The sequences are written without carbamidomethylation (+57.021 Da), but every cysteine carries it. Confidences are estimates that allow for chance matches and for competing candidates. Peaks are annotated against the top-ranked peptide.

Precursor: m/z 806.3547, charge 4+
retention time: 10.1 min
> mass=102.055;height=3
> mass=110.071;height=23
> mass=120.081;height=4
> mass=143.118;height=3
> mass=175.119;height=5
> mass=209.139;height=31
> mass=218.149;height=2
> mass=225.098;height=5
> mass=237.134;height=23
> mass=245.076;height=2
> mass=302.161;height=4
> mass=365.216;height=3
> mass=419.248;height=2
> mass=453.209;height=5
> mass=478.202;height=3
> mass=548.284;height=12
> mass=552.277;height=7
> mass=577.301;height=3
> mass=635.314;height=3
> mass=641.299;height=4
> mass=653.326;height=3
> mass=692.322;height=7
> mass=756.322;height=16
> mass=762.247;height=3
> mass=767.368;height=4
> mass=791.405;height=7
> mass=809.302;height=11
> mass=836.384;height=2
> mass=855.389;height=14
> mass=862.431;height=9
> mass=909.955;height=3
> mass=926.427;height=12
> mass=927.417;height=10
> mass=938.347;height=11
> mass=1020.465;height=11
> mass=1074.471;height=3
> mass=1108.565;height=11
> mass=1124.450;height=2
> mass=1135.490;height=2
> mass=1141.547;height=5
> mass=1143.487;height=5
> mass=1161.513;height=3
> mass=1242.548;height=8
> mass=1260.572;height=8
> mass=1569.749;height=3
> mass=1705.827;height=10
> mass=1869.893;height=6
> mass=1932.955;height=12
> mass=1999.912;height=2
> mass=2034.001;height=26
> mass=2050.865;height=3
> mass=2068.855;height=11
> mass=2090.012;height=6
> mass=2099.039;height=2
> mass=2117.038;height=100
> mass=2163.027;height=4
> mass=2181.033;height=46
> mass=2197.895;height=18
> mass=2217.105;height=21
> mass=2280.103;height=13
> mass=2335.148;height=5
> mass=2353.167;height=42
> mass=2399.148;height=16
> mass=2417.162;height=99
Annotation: y(2) (218.149), y(3) (365.216), y(5) (641.299), y(6) (756.322), y(7) (855.389), y(8) (926.427), b(2) (225.098), b(4) (453.209), b(5) (552.277), b(6) (653.326), b(7) (767.368), b(8) (927.417), b(9) (1074.471), b(10) (1161.513), b(11) (1260.572), b(18) (2068.855), b(19) (2197.895), y(5)-CH4SO (577.301), y(6)-CH4SO (692.322), y(8)-CH4SO (862.431), b(6)-H2O (635.314), b(10)-H2O (1143.487), b(11)-H2O (1242.548), b(18)-H2O (2050.865), internal-PHNE (478.202), imm E (102.055), imm H (110.071), imm F (120.081)
First choice: HSVEVTNCFSVPHNESEDEVAVDM[Oxidation]EFAK (0.99)
Modified residues: oxidation on M24
Formula: C136H204N36O51S2
Calculated monoisotopic mass: 3221.3918 Da
Precursor error: -0.6 ppm
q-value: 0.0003
Observed mass: 3221.390 Da
Order not shown by the fragments: H1-S2, V3-E4, P12-D18, M24-E25, A27-K28

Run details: Proteins were digested with trypsin. The mass spectrometer was Orbitrap Fusion Lumos.